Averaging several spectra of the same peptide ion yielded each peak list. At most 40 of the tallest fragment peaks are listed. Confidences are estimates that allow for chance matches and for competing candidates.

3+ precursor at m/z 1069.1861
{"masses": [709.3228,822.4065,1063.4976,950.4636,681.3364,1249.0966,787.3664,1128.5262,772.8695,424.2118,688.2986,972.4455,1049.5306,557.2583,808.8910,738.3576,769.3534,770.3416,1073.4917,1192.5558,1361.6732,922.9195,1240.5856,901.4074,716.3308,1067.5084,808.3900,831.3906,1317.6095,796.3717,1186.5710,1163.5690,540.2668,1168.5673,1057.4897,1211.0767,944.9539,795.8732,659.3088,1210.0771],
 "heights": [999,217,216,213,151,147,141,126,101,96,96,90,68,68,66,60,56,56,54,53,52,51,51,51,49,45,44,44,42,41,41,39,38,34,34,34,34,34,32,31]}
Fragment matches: y_3 +YNK = 424.2118 | y_6 +PGM = 709.3228 | y_7 +L = 822.4065 | y_8 +Q = 950.4636 | y_9 +V = 1049.5306 | y_10 +N = 1163.5690 | y_12 +PT = 1361.6732 | y_12²⁺ = 681.3364 | y_13²⁺ +N = 738.3576 | y_14²⁺ +D = 795.8732 | y_15²⁺ +A = 831.3906 | y_17²⁺ +NI = 944.9539 | y_22²⁺ = 1210.0771 | b_5 = 557.2583 | b_6 +M = 688.2986 | b_7 +V = 787.3664 | b_8 +N = 901.4074 | b_9 +A = 972.4455 | b_10 +T = 1073.4917 | b_11 +L = 1186.5710 | b_12 +M = 1317.6095 | b_7-H2O = 769.3534 | b_7-NH3 = 770.3416 | b_11-H2O = 1168.5673 | prec-NH3³⁺ = 1063.4976 | int(PTNVQ) = 540.2668 | y_14²⁺ isotope = 796.3717
Proposed peptides:
1. TVNNQMVNATLMNIADNPTNVQLPGMYNK | 0.99
Modifications: none
Calculated monoisotopic mass: 3204.5366 Da
Share of listed intensity explained: 79%
Bonds covered: 18 of 28
From protein: Ribulose bisphosphate carboxylase/oxygenase activase, chloroplastic (RCA1, Q9ZT00)
Location: 240-268
Taxon: Zea mays

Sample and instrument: The origin of the sample is Zea mays. Precursor fragmentation: CID.